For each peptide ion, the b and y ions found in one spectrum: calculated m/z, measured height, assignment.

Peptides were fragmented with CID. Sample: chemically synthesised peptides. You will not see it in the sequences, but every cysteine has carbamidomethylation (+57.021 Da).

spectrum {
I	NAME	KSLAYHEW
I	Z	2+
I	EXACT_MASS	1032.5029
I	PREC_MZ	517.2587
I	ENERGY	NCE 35
        peak           mz         Int.          ion
---------------------------------------------------
           1      205.097          130           y1
           2      216.134           30           b2
           3      329.218           20           b3
           4      334.140           70           y2
           5      350.692          130        b6 2+
           6      400.255           80           b4
           7      409.695           10        y6 2+
           8      415.214          840        b7 2+
           9      453.211           10        y7 2+
          10      471.199          220           y3
          11      563.319          140           b5
          12      634.262          190           y4
          13      700.378          630           b6
          14      705.299          230           y5
          15      818.383          290           y6
          16      829.420          420           b7
          17      905.415         1000           y7
}

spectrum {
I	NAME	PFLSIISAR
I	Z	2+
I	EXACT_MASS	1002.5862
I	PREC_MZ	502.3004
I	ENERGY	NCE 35
        peak           mz         Int.          ion
---------------------------------------------------
           1      175.119           10           y1
           2      245.128          490           b2
           3      246.156           80           y2
           4      333.188          170           y3
           5      358.213          250           b3
           6      445.245          110           b4
           7      446.272          480           y4
           8      558.329          110           b5
           9      559.356          240           y5
          10      646.388          730           y6
          11      671.413           80           b6
          12      758.445           20           b7
          13      759.472         1000           y7
          14      906.541          140           y8
}

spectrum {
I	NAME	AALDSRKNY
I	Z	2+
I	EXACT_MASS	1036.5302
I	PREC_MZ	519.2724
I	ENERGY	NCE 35
        peak           mz         Int.          ion
---------------------------------------------------
           1      182.081           20           y1
           2      256.166           50           b3
           3      296.124           60           y2
           4      334.180          170        y5 2+
           5      371.193          150           b4
           6      391.693          140        y6 2+
           7      424.219           50           y3
           8      428.735          370        b8 2+
           9      448.235         1000        y7 2+
          10      458.225           10           b5
          11      483.754          380        y8 2+
          12      580.320           40           y4
          13      614.326           60           b6
          14      667.352          360           y5
          15      742.421          280           b7
          16      782.379          390           y6
          17      895.463          170           y7
}

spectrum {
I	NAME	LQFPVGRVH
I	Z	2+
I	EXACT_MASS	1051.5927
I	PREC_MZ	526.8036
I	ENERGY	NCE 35
        peak           mz         Int.          ion
---------------------------------------------------
           1      156.077           30           y1
           2      242.150          470           b2
           3      255.145           10           y2
           4      332.698           70        y6 2+
           5      389.218          290           b3
           6      406.232          500        y7 2+
           7      411.246           20           y3
           8      468.268          100           y4
           9      470.262           40        y8 2+
          10      567.336           60           y5
          11      585.340           20           b5
          12      664.389         1000           y6
          13      798.462           20           b7
          14      811.457          550           y7
          15      897.531          110           b8
}